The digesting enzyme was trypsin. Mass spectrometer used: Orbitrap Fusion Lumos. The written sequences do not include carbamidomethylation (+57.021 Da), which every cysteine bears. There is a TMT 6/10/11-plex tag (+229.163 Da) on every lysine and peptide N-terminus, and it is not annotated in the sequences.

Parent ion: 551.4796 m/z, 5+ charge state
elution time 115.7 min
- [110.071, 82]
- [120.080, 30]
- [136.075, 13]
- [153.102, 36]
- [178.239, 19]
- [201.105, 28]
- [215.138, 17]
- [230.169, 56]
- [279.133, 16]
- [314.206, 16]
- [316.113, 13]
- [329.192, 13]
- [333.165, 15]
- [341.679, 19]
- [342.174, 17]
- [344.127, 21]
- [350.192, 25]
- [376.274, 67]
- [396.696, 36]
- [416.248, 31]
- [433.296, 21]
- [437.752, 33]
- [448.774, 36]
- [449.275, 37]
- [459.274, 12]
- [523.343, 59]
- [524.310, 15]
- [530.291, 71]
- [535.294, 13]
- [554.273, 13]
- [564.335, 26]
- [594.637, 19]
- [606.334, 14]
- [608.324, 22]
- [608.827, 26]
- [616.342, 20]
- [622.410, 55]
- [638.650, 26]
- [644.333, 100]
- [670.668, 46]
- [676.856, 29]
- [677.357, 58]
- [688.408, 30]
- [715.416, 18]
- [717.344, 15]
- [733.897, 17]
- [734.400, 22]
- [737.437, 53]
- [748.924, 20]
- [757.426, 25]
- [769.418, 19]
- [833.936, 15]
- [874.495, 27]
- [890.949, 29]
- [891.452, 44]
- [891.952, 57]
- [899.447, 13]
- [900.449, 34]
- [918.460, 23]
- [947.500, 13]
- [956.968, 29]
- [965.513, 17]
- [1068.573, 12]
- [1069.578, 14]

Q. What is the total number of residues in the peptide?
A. It contains 19 residues.

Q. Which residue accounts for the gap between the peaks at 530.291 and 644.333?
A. They sit 114.042 apart, and that matches asparagine (N) (residue mass 114.043).

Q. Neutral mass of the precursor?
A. 2752.362 Da, obtained as 5 × (m/z − 1.00728).

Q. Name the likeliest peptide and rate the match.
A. WNNTPMDEALHFGHHDVFK (confidence 0.99)

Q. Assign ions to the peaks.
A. immonium H (110.071) | immonium F (120.080) | tag ion (230.169) | internal DEA (316.113) | internal PMD (344.127) | y1 (376.274) | b1 (416.248) | y5++ (437.752) | y2 (523.343) | b2 (530.291) | y8++ (608.324) | y8++ iso1 (608.827) | a3 (616.342) | y3 (622.410) | b3 (644.333) | y9++ (676.856) | y4 (737.437) | y5 (874.495) | y13++ (890.949) | y13++ iso1 (891.452) | y13++ iso2 (891.952) | p+++ (918.460) | y7 (1068.573) | y7 iso1 (1069.578)

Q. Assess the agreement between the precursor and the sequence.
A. Error in ppm: +1.1 (calculated m/z 551.4790).

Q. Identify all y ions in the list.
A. y1, y2, y3, y4, y5, y7, y8, y9 and y13.